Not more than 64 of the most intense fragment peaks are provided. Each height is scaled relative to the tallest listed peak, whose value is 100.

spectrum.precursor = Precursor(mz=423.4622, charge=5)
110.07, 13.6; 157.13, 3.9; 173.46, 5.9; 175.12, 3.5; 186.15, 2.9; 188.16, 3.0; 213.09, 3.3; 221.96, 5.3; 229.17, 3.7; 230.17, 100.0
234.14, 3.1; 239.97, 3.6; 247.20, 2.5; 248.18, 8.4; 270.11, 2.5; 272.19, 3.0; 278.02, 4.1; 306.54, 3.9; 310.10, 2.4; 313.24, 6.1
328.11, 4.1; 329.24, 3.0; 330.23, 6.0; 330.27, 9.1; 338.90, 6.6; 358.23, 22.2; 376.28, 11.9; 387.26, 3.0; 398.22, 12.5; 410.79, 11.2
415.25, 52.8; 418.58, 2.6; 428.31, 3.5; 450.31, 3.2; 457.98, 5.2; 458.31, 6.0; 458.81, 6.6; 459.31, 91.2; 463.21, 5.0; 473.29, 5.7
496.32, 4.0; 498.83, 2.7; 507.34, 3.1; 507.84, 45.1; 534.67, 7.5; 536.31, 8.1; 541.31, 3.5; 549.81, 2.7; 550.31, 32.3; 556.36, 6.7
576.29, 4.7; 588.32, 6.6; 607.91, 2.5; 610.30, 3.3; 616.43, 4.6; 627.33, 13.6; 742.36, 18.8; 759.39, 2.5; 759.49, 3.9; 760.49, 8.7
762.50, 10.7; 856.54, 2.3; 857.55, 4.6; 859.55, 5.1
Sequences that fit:
  (tmt)-QGPDDK(tmt)PPSK(tmt)K(tmt)	99%
Monoisotopic mass: 2112.2714 Da | Cleavages seen: 9 of 10 | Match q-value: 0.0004 | Protein: A-kinase anchor protein 3 (AKAP3, O75969) | Organism: Homo sapiens | Precursor neutral mass: 2112.275 Da | Order not fixed by the main ion series: S9-K10
Annotation: 230.17 [cleaved tag], 459.31 [y4^2+], 415.25 [b2], 507.84 [y5^2+], 550.31 [b6^2+], 358.23 [b1], 742.36 [b5], 627.33 [b4], 398.22 [b2-NH3], 376.28 [y1], 410.79 [y3^2+], 534.67 [y8^3+], 588.32 [DDK(tmt) internal], 338.90 [y5^3+], 458.31 [y6^3+ M+1], 330.23 [a1], 473.29 [DK(tmt) internal], 457.98 [y6^3+], 328.11 [PDD internal], 496.32 [y7^3+], 306.54 [y4^3+], 541.31 [b6-H2O^2+], 610.30 [b4-NH3], 213.09 [PD internal], 450.31 [y4-H2O^2+], 387.26 [a2], 498.83 [y5-H2O^2+], 270.11 [GPD internal]

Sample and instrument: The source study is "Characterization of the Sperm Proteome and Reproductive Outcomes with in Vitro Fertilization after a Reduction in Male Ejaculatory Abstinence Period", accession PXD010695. Species of origin: Homo sapiens. Proteolytic enzyme: trypsin. MS instrument: Orbitrap Fusion | fragmentation: HCD.